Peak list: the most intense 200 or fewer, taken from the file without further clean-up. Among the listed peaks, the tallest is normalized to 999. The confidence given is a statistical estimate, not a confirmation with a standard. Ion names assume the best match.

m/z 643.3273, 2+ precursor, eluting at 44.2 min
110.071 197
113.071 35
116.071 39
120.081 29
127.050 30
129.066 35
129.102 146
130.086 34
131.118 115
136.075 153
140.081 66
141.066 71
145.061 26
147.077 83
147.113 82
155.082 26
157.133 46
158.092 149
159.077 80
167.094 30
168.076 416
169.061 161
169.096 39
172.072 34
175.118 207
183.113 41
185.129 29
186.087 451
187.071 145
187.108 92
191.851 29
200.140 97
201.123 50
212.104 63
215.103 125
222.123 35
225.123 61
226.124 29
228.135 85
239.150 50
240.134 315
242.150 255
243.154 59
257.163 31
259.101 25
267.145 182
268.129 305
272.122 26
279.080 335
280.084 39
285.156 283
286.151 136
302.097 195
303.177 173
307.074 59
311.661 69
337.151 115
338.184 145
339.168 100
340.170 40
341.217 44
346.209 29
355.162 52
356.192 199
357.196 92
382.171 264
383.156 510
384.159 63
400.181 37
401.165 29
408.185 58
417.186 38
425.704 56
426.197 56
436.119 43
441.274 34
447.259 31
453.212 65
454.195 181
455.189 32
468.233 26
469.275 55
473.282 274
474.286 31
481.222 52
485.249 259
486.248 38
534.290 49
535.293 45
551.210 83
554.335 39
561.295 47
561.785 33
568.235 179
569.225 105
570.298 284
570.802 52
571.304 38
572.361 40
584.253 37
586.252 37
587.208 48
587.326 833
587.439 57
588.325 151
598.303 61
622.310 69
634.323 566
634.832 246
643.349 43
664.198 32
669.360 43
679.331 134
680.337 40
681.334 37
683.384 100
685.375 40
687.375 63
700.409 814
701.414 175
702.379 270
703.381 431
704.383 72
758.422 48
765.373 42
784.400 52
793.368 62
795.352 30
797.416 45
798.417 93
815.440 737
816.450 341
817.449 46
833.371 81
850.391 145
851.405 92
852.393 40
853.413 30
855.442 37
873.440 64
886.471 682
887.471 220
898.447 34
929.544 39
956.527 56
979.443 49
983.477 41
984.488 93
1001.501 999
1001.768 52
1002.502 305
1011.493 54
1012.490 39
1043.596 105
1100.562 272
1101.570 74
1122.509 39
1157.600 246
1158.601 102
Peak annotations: {"129.07": "y1-H2O", "147.08": "y1", "158.09": "a2", "159.08": "internal DA-CO", "168.08": "b2-H2O", "169.06": "b2-NH3", "172.07": "internal NG", "186.09": "b2", "187.07": "internal DA", "187.11": "internal VD-CO", "200.14": "internal IN-CO", "215.10": "internal VD", "228.14": "internal IN", "257.16": "a3", "267.15": "b3-H2O", "268.13": "b3-NH3", "272.12": "internal GVD", "285.16": "b3", "286.15": "y2-NH3", "302.10": "internal DAD", "303.18": "y2", "382.17": "b4-H2O", "383.16": "b4-NH3", "384.16": "b4-NH3+i", "400.18": "b4", "401.17": "internal VDAD", "453.21": "b5-H2O", "454.20": "b5-NH3", "473.28": "y4", "474.29": "y4+i", "561.79": "b11-NH3²⁺", "568.24": "b6-H2O", "569.23": "b6-NH3", "570.30": "b11²⁺", "570.80": "b11²⁺+i", "571.30": "b11²⁺+2i", "586.25": "b6", "587.33": "y5", "588.33": "y5+i", "634.32": "parent-H2O²⁺", "683.38": "y6-NH3", "700.41": "y6", "701.41": "y6+i", "798.42": "y7-NH3", "815.44": "y7", "816.45": "y7+i", "817.45": "y7+2i", "852.39": "b9-H2O", "886.47": "y8", "887.47": "y8+i", "983.48": "b10", "1001.50": "y9", "1002.50": "y9+i", "1100.56": "y10", "1101.57": "y10+i", "1157.60": "y11", "1158.60": "y11+i"}
Assignment: QGVDADINGLRQ, 99%
Molecular formula: C52H88N18O20
Error: -1.7 ppm
Explained intensity: 61%
Bond coverage: 10 of 11
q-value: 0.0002
Protein: Keratin, type I cytoskeletal 9 (KRT9, P35527)
Protein's organism: Homo sapiens
Measured neutral mass: 1284.640 Da
Residues the ladder does not order: G9-L10

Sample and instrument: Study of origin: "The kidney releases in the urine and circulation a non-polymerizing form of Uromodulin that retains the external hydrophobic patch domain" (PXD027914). The analysed material came from Homo sapiens. Conditions of this sample: material: urine; method: Orbitrap Exploris 480, FAIMS 3 compensation voltages, 180 min gradient. Proteolysis: trypsin. Fragmentation: HCD.